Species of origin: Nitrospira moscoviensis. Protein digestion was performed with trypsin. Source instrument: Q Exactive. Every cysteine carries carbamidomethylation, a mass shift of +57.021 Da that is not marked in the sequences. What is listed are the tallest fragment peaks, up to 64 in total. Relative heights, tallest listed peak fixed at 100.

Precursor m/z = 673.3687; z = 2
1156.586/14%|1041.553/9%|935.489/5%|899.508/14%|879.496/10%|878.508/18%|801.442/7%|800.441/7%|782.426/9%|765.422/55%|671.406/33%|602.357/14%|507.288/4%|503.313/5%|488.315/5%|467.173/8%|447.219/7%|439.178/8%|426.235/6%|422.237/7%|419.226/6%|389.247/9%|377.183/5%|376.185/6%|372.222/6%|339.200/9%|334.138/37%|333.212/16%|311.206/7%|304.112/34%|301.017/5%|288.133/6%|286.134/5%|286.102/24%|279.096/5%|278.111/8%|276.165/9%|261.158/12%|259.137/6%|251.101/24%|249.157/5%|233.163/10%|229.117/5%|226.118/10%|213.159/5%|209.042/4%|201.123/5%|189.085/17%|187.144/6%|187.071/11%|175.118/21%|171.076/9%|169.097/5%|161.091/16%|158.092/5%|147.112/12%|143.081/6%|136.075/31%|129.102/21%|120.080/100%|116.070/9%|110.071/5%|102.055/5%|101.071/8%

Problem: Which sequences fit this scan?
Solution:
  ADFLVEPAGISVK: high, 99%

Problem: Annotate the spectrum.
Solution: 147.112 = y1, 333.212 = y3, 503.313 = y5, 671.406 = y7, 800.441 = y8, 899.508 = y9, 187.071 = b2, 334.138 = b3, 447.219 = b4, 129.102 = y1-H2O, 782.426 = y8-H2O, 419.226 = a4, 226.118 = internal-PAG, 339.200 = internal-PAGI, 376.185 = internal-DFL, 426.235 = internal-PAGIS, 102.055 = immonium E, 120.080 = immonium F
Likely interfering peptide: TSDYIYNVLTR [z=2] - 175.118 = y1, 189.085 = b2, 276.165 = y2, 304.112 = b3, 389.247 = y3, 467.173 = b4, 488.315 = y4, 602.357 = y5, 765.422 = y6, 878.508 = y7, 1156.586 = y9